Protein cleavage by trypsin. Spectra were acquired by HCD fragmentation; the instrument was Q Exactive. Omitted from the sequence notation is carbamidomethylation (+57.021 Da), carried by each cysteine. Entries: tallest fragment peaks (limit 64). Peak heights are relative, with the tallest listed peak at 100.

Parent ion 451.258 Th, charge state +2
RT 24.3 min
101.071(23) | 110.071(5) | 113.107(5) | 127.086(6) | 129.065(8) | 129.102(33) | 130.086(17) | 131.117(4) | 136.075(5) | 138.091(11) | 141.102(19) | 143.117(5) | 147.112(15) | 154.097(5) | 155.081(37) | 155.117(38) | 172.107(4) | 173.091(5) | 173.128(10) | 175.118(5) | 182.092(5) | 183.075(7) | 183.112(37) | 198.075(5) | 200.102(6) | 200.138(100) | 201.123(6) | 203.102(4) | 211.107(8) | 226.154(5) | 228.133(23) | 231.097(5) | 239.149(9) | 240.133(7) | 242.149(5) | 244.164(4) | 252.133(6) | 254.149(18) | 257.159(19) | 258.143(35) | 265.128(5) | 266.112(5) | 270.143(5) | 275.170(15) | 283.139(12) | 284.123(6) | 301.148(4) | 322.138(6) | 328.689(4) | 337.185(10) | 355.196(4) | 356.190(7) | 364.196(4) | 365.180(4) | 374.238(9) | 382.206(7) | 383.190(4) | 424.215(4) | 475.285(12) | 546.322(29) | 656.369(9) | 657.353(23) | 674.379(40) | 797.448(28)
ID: NIQSALQK
Confidence: very likely
Next best: none close
Modifications: none
Formula: C38H68N12O13
Intensity explained: 48%
Stretches of unproven order: N1-I2, S4-L6
Peak labels:
- imm(Q), 101.071
- y1-H2O, 129.102
- y1-NH3, 130.086
- y1, 147.112
- a2, 200.138
- b2-NH3, 211.107
- b2, 228.133
- y2-H2O, 257.159
- y2-NH3, 258.143
- y2, 275.170
- y6-H2O²⁺, 328.689
- b3, 356.190
- y5, 546.322
- y6-H2O, 656.369
- y6-NH3, 657.353
- y6, 674.379